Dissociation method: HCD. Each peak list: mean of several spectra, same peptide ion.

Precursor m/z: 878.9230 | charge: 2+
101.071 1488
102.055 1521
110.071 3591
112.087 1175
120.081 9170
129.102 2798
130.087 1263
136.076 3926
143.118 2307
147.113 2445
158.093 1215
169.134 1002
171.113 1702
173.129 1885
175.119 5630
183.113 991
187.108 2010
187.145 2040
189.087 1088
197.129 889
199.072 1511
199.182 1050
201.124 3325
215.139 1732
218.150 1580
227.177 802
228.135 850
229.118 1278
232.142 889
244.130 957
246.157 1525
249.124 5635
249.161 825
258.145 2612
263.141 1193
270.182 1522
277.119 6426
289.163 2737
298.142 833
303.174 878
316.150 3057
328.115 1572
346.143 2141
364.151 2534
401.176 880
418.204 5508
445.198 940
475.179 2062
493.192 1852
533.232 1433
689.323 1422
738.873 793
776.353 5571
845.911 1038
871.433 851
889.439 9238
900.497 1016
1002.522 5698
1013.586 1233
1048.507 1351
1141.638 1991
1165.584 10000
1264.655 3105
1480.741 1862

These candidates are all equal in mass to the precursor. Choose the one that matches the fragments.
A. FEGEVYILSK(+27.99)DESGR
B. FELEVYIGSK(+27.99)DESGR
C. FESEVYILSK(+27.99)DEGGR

Which one? C, FESEVYILSK(+27.99)DEGGR.

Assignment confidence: confident, 99%
Marked peaks: {"y1+ +R": 175.119, "y2+ +G": 232.142, "y3+ +G": 289.163, "y4+ +E": 418.204, "y5+ +D": 533.232, "y6+ +K(+27.99)": 689.323, "y7+ +S": 776.353, "y8+ +L": 889.439, "y9+ +I": 1002.522, "y10+ +Y": 1165.584, "y11+ +V": 1264.655, "y13+ +SE": 1480.741, "b2+ +FE": 277.119, "b3+ +S": 364.151, "b4+ +E": 493.192, "y1-NH3+": 158.093, "y4-NH3+": 401.176, "y8-H2O+": 871.433, "b3-H2O+": 346.143, "b4-H2O+": 475.179, "a2+": 249.124, "internal LS-CO": 173.129, "internal LS-H2O": 183.113, "internal IL-CO": 199.182, "internal LS": 201.124, "internal IL": 227.177, "internal EV": 229.118, "internal SK(+27.99)": 244.130, "internal VY": 263.141, "internal SEV-H2O": 298.142, "internal SEV": 316.150, "internal ESEV": 445.198, "immonium E": 102.055, "immonium R-NH3": 112.087, "immonium F": 120.081, "immonium Y": 136.076}